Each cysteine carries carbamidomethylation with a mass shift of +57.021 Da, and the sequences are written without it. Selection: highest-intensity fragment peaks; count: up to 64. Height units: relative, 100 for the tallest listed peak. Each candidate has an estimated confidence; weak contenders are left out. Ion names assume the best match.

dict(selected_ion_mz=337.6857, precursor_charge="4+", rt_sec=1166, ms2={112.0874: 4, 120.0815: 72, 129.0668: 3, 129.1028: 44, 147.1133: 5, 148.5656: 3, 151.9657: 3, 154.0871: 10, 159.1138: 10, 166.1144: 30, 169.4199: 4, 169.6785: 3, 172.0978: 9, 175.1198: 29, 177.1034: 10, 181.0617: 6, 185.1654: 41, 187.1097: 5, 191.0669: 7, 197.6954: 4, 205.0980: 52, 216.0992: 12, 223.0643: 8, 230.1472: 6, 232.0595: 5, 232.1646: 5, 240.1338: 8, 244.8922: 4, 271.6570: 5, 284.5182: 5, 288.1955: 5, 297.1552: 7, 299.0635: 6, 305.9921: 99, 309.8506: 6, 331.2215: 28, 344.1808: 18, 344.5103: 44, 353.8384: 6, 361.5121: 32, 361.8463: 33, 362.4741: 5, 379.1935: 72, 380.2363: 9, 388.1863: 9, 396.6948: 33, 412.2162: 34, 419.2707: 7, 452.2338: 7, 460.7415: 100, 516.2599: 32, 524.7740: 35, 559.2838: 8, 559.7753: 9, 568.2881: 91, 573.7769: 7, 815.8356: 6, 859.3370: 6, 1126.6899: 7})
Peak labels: y1 +R at 175.1198, y2 +R at 331.2215, y2^2 at 166.1144, y6^2 at 396.6948, y7^2 +K at 460.7415, y8^2 +Q at 524.7740, y9^2 +S at 568.2881, y9^3 at 379.1935, y10^3 +V at 412.2162, y4-17 at 516.2599, y7-17^2 at 452.2338, y9-18^2 at 559.2838, y9-17^2 at 559.7753, a2 at 185.1654, VS-28 internal at 159.1138, VS internal at 187.1097, SQ internal at 216.0992, imm R-17 at 112.0874
Top hit: IVSQKQMSDRR
Certainty: 99%
Not ruled out: none found
Chemical formula: C54H98N20O18S; Calculated monoisotopic mass: 1346.7089 Da; Precursor mass error: +3.6 ppm; Bond coverage: 7 of 10; Protein match: Ras-related protein Rab-11A (RAB11A, P62491); Protein positions: 175-185; Species: Homo sapiens; Stretches of unproven order: Q6-D9

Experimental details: Species: Homo sapiens. Cleaved with trypsin. The experiment used HCD for fragmentation.